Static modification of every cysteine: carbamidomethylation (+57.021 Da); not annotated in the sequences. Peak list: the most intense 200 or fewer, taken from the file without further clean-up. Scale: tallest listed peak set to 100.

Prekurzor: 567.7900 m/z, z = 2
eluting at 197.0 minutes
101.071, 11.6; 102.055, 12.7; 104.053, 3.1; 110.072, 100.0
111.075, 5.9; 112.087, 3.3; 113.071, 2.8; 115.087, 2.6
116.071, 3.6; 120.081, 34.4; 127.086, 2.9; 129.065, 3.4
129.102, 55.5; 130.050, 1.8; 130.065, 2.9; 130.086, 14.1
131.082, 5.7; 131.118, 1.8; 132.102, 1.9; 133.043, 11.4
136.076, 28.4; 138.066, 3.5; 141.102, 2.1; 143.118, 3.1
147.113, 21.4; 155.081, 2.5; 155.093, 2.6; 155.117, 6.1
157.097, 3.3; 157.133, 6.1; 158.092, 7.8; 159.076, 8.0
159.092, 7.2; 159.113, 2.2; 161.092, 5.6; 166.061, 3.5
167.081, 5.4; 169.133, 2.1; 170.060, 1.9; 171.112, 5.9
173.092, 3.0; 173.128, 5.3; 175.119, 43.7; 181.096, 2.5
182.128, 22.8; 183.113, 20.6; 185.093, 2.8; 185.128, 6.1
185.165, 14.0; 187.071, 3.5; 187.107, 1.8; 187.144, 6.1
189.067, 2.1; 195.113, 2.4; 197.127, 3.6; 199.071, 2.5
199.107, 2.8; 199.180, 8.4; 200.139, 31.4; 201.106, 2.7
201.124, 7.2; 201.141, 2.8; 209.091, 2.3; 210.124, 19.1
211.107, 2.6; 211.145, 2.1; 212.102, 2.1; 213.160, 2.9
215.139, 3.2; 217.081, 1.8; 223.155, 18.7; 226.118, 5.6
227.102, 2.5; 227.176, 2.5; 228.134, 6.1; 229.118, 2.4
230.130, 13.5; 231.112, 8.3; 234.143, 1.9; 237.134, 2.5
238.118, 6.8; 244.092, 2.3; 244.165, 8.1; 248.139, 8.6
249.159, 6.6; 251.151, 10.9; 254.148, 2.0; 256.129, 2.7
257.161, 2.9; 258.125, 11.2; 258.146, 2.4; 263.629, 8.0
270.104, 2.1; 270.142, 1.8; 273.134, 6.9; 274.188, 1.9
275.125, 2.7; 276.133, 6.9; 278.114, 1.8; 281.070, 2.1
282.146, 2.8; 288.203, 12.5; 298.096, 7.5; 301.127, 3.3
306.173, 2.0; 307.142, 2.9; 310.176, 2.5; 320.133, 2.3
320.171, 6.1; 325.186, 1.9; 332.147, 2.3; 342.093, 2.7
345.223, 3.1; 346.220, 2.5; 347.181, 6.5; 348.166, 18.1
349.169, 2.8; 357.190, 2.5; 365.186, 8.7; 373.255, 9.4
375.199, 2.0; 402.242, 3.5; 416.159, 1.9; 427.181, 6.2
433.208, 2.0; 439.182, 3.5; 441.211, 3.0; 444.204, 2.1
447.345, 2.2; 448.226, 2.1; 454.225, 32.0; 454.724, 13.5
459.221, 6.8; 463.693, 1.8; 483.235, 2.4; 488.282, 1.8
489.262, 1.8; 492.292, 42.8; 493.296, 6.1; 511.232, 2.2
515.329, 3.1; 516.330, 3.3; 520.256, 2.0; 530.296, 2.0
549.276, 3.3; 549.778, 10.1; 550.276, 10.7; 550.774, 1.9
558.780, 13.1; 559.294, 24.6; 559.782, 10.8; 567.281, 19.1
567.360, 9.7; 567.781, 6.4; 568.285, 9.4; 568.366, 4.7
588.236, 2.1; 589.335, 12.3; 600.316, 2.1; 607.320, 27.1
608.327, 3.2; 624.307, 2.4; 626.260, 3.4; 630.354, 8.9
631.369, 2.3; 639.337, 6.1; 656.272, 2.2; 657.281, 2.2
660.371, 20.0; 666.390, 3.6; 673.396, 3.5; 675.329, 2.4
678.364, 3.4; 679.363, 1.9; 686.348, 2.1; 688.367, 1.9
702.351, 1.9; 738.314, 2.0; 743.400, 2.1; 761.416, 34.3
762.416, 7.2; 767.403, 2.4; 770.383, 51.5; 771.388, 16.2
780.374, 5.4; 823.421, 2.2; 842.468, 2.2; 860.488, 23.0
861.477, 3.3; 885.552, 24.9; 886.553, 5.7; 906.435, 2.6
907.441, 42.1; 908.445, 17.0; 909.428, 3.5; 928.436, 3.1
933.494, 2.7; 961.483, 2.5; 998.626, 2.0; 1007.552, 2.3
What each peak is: 175.119 (y1 +R); 288.203 (y2 +L); 345.223 (y3 +G); 492.292 (y4 +F); 607.320 (y5 +D); 770.383 (y6 +Y); 907.441 (y7 +H); 454.225 (y7++); 228.134 (b2 +QV); 158.092 (y1-NH3); 210.124 (b2-H2O); 211.107 (b2-NH3); 347.181 (b3-H2O); 348.166 (b3-NH3); 511.232 (b4-NH3); 626.260 (b5-NH3); 101.071 (a1); 200.139 (a2); 558.780 (precursor-H2O++); 143.118 (internal-GL-CO); 171.112 (internal-GL); 237.134 (internal-VH); 273.134 (internal-HY-CO); 301.127 (internal-HY); 416.159 (internal-HYD); 433.208 (internal-DFGL); 110.072 (immonium H); 112.087 (immonium R-NH3); 120.081 (immonium F); 136.076 (immonium Y); 111.075 (immonium H iso1); 201.141 (a2 iso1); 349.169 (b3-NH3 iso1); 454.724 (y7++ iso1); 493.296 (y4 iso1); 608.327 (y5 iso1); 771.388 (y6 iso1); 908.445 (y7 iso1)
Leading candidate: QVHYDFGLR
Probability correct: 99%
Modifications: none; Formula: C52H75N15O14; Theoretical neutral mass: 1133.5618 Da; Error: +3.2 ppm; Share of listed intensity explained: 41%; Bond coverage: 7 of 8; Precursor neutral mass: 1133.565 Da

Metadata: Sample from Homo sapiens. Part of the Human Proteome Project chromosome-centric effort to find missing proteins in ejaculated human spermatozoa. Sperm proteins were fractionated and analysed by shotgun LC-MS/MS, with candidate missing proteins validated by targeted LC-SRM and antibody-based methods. Sample conditions: material: ejaculated spermatozoa. Digest: trypsin. Precursors were fragmented using HCD.